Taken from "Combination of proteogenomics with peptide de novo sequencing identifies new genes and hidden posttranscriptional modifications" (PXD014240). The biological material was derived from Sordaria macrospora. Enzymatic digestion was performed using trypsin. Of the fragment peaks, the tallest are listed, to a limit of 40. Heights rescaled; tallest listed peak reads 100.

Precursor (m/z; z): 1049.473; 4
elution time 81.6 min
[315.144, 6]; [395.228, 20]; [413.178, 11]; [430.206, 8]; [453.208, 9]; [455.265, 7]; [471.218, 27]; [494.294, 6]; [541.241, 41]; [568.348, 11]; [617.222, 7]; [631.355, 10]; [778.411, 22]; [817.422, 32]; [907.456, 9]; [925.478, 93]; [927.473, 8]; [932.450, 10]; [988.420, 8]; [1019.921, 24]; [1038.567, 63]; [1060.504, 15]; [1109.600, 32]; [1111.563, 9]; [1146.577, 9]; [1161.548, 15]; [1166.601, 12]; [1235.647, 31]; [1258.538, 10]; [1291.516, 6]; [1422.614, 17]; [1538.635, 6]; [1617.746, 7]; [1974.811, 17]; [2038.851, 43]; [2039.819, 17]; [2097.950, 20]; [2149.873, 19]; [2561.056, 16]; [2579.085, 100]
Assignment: SPGTQPPLFIAGSFSEPEWQPQEM(+15.99)DC(+57.02)TTGADGEHVFTK
Confidence in the match: high
Monoisotopic mass: 4193.8623 Da
Explained intensity: 84%
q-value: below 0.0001
Organism: Sordaria macrospora
Neutral mass: 4193.863 Da
Order not fixed by the main ion series: S1-Q5, P6-L8, S13-E16, P17-Q20, P21-D25, C26-T27, G29-A30, G32-E33, F36-K38
Peak annotations: 315.144 int(WQ), 395.228 y3, 453.208 b5-H2O, 455.265 int(PPLF), 471.218 b5, 494.294 y4, 541.241 int(PEWQ), 568.348 int(PPLFI), 617.222 int(PQEM(+15.99)D), 631.355 y5, 778.411 b8, 817.422 y7, 907.456 b9-H2O, 925.478 b9, 932.450 y8, 1019.921 y18(2+), 1038.567 b10, 1060.504 y10, 1109.600 b11, 1161.548 y11, 1166.601 b12, 1235.647 b13-H2O, 1422.614 y13, 2038.851 y18, 2149.873 y19-NH3, 2561.056 y22-H2O, 2579.085 y22